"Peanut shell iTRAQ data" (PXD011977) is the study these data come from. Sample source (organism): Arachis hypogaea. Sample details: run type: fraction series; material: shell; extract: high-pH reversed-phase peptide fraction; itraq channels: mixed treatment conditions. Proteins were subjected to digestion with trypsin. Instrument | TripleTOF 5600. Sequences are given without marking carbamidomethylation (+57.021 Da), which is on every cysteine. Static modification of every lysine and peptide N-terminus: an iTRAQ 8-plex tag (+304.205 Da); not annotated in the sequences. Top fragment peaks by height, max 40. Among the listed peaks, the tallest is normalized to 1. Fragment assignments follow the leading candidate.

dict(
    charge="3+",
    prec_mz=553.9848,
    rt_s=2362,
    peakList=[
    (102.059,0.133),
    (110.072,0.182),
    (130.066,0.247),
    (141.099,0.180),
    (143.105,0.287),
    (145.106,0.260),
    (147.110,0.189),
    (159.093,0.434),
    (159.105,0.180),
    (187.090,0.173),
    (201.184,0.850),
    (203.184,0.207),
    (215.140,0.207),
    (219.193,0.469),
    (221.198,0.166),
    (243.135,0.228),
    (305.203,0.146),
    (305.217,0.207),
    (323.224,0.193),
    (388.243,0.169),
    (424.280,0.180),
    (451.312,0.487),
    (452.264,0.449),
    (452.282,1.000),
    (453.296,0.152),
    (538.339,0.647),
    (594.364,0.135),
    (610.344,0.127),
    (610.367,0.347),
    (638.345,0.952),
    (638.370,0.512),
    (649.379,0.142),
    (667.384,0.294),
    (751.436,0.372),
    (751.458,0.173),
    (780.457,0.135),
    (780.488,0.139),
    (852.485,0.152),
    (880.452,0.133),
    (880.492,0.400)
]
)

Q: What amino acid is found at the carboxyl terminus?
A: Lysine (K)

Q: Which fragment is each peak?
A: y1 at 451.31, y3 at 667.38, y4 at 780.49, b1 at 452.28, b2 at 638.37, b3 at 751.44, b4 at 880.49, y3-H2O at 649.38, a1 at 424.28, a2 at 610.37, imm(W) at 159.09

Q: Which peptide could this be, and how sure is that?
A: FWIEIESK (0.99)

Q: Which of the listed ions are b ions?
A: b1, b2, b3 and b4.

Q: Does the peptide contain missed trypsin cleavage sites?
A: No missed cleavages.